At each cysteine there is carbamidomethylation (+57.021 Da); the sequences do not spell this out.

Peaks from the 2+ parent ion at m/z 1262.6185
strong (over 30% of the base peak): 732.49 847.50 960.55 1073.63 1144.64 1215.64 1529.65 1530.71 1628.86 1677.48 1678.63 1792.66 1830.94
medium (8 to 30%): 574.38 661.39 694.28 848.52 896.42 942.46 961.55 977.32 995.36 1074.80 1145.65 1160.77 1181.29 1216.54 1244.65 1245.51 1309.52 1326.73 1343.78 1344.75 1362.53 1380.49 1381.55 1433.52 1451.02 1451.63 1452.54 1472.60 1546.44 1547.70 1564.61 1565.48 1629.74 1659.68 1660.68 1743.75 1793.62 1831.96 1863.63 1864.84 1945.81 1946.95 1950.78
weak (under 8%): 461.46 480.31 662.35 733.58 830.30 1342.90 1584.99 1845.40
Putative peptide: FGGFVADSDVGEQAALLDASLQGTR (confidence 0.99)
Modifications: none; Molecular formula: C109H170N30O39; Theoretical neutral mass: 2523.2241 Da; Share of listed intensity explained: 88%; Backbone bonds with an ion: 17 of 24; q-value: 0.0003; From protein: Heme binding protein 2 (Os01g0210500, A0A8J8XXQ4); Taxon: Oryza sativa
Peak identities:
| m/z | ion |
|---|---|
| 461.46 | y4 |
| 574.38 | y5 |
| 661.39 | y6 |
| 732.49 | y7 |
| 847.50 | y8 |
| 960.55 | y9 |
| 1073.63 | y10 |
| 1144.64 | y11 |
| 1215.64 | y12 |
| 1343.78 | y13 |
| 1472.60 | y14 |
| 1529.65 | y15 |
| 1628.86 | y16 |
| 1743.75 | y17 |
| 1830.94 | y18 |
| 1945.81 | y19 |
| 1160.77 | y23 2+ |
| 694.28 | b7 |
| 896.42 | b9 |
| 995.36 | b10 |
| 1181.29 | b12 |
| 1309.52 | b13 |
| 1380.49 | b14 |
| 1451.63 | b15 |
| 1564.61 | b16 |
| 1792.66 | b18 |
| 1863.63 | b19 |
| 1950.78 | b20 |
| 830.30 | y8-NH3 |
| 942.46 | y9-H2O |
| 1326.73 | y13-NH3 |
| 977.32 | b10-H2O |
| 1362.53 | b14-H2O |
| 1433.52 | b15-H2O |
| 1547.70 | b16-NH3 |
| 1659.68 | b17-H2O |
| 480.31 | a5 |
| 662.35 | y6 M+1 |
| 733.58 | y7 M+1 |
| 848.52 | y8 M+1 |
| 961.55 | y9 M+1 |
| 1074.80 | y10 M+1 |
| 1145.65 | y11 M+1 |
| 1216.54 | y12 M+1 |
| 1344.75 | y13 M+1 |
| 1381.55 | b14 M+1 |
| 1452.54 | b15 M+1 |
| 1530.71 | y15 M+1 |
| 1565.48 | b16 M+1 |
| 1629.74 | y16 M+1 |
| 1660.68 | b17-H2O M+1 |
| 1793.62 | b18 M+1 |
| 1831.96 | y18 M+1 |
| 1946.95 | y19 M+1 |

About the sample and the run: The specimen is from Oryza sativa. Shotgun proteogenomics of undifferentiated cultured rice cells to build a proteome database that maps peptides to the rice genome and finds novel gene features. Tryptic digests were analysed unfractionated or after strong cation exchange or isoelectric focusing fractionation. Sample conditions: material: undifferentiated cultured cells; extract: tryptic digest. Protein digestion was performed with trypsin. Measured on LTQ Orbitrap. MS2 resolution: low (0.5 m/z tolerance).